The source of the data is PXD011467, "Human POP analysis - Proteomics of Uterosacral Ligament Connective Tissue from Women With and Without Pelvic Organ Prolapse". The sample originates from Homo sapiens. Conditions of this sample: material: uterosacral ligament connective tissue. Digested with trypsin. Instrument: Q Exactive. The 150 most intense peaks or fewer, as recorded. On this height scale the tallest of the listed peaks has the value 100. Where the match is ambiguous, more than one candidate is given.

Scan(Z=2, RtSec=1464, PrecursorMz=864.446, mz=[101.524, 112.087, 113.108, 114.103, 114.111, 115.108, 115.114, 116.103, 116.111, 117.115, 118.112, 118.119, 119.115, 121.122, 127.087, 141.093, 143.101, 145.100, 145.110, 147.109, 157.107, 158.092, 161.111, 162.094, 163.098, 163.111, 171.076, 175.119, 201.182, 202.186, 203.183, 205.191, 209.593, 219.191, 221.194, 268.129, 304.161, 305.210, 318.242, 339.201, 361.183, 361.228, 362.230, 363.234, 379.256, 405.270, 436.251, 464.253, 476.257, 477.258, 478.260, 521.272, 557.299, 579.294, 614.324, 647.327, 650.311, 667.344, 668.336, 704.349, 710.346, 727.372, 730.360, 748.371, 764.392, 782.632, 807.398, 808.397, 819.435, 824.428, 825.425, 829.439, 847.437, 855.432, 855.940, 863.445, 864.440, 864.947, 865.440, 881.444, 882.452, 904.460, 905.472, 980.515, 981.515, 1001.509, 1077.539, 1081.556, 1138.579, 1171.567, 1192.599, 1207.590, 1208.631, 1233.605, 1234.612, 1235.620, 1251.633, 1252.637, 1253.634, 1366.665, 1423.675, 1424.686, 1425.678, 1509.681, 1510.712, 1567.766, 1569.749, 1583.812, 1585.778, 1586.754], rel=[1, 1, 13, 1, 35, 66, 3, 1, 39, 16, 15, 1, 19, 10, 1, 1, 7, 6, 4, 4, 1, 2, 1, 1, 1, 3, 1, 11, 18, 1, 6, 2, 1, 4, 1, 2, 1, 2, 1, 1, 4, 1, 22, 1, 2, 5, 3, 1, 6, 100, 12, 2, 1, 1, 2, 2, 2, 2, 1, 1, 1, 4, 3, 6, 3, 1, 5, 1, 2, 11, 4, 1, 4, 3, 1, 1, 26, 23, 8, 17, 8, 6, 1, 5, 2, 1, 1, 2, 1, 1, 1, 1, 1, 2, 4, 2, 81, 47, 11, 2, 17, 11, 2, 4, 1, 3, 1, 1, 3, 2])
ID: (itraq8)-GDP(ox)GTVGPP(ox)GPVGER (confidence 90%)
PTMs: an iTRAQ 8-plex tag on the N-terminus, oxidation on P3 and oxidation on P9 | Formula: C66[13C]7H118N21[15N]O26 | Monoisotopic mass: 1726.8793 Da | Share of listed intensity explained: 81% | Cleavages seen: 13 of 14 | Precursor neutral mass: 1726.877 Da | Residues the ladder does not order: P11-V12
Interpreted peaks:
mz,ion
175.119,y1
304.161,y2
361.183,y3
557.299,y5
614.324,y6
727.372,y7
824.428,y8
881.444,y9
980.515,y10
1081.556,y11
1138.579,y12
1251.633,y13
1366.665,y14
362.230,b1
477.258,b2
647.327,b4
748.371,b5
847.437,b6
904.460,b7
1001.509,b8
1171.567,b10
157.107,y1-H2O
158.092,y1-NH3
710.346,y7-NH3
807.398,y8-NH3
1233.605,y13-H2O
1234.612,y13-NH3
730.360,b5-H2O
829.439,b6-H2O
855.432,parent-H2O++
864.440,parent++
171.076,int(P(ox)G)
268.129,int(GPP(ox))
521.272,int(PP(ox)GPVG)
112.087,imm. R-NH3
305.210,whole tag
113.108,reporter ion
114.103,reporter ion
114.111,reporter ion
115.108,reporter ion
115.114,reporter ion
116.103,reporter ion
116.111,reporter ion
117.115,reporter ion
118.112,reporter ion
118.119,reporter ion
119.115,reporter ion
121.122,reporter ion
363.234,b1 isotope
478.260,b2 isotope
808.397,y8-NH3 isotope
825.425,y8 isotope
855.940,parent-H2O++ isotope
864.947,parent++ isotope
882.452,y9 isotope
981.515,y10 isotope
1235.620,y13-NH3 isotope
1252.637,y13 isotope
1253.634,y13 2nd isotope